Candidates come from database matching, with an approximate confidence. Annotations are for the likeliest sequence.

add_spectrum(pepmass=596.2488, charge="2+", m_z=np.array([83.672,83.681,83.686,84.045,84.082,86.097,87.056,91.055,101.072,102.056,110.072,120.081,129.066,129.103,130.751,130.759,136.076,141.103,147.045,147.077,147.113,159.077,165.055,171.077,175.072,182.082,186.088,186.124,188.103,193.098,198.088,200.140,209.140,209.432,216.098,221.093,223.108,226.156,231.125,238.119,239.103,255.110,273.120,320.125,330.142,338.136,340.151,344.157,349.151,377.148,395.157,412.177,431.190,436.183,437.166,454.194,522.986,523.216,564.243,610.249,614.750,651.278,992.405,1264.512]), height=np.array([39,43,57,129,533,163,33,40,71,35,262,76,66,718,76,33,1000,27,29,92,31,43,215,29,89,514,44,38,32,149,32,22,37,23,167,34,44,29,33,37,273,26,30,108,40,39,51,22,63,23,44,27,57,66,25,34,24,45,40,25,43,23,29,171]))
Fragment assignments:
ion	m/z
y1	182.08
y2	239.10
y3	340.15
y4	454.19
b2	175.07
b3	338.14
b4	395.16
b5	523.22
b6	610.25
y2-H2O	221.09
y4-H2O	436.18
y4-NH3	437.17
y5-H2O	564.24
y6-H2O	651.28
b3-H2O	320.13
b4-H2O	377.15
b10-H2O	992.41
a2	147.08
internal GQS-H2O	255.11
internal GQS	273.12
internal SQN	330.14
internal QSQ	344.16
internal YGQ	349.15
internal SQNT	431.19
immonium Q-NH3	84.05
immonium N	87.06
immonium Q	101.07
immonium Y	136.08
Proposed peptide: SSYGQSQNTGY
ID confidence: secure
Mods: none
Molecular formula: C49H70N14O21
Mass error: -0.8 ppm
Backbone bonds with an ion: 9 of 10
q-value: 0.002
Source protein: RNA-binding protein FUS (FUS, P35637)
Position in protein: 56-66
Species: Homo sapiens

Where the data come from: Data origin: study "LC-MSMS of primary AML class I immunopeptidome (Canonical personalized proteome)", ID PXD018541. organism=Homo sapiens. Experimental condition: material: leukemic blasts; clinical group: acute myeloid leukemia; extract: MHC class I peptides. Prep note: protease digestion skipped. Instrument = Q Exactive HF.